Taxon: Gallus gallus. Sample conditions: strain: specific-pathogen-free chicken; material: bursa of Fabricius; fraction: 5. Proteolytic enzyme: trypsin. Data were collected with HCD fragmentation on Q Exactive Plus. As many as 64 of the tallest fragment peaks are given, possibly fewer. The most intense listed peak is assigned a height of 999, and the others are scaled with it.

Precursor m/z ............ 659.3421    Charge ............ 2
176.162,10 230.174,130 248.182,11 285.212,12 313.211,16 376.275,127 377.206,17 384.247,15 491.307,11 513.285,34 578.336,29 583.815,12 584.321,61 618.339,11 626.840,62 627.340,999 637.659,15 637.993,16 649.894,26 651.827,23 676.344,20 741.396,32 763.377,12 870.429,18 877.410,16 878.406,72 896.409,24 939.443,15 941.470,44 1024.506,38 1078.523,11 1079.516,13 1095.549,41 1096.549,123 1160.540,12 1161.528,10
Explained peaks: 376.275: y1+ +K[TMT6plex], 491.307: y2+ +D, 578.336: y3+ +S, 741.396: y4+ +Y, 870.429: y5+ +E, 941.470: y6+ +A, 377.206: b1+ +[TMT6plex]-M[Oxidation], 384.247: b2-CH4SO+, 513.285: b3-CH4SO+, 676.344: b4-CH4SO+, 763.377: b5-CH4SO+, 878.406: b6-CH4SO+, 627.340: precursor-CH4SO++
First choice: [TMT6plex]-M[Oxidation]AEYSDK[TMT6plex] (0.90)
Calculated monoisotopic mass: 1316.6688 Da
Precursor mass error: +0.6 ppm
Cleavages seen: 6 of 6
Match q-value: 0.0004
Measured neutral mass: 1316.670 Da
Order not shown by the fragments: none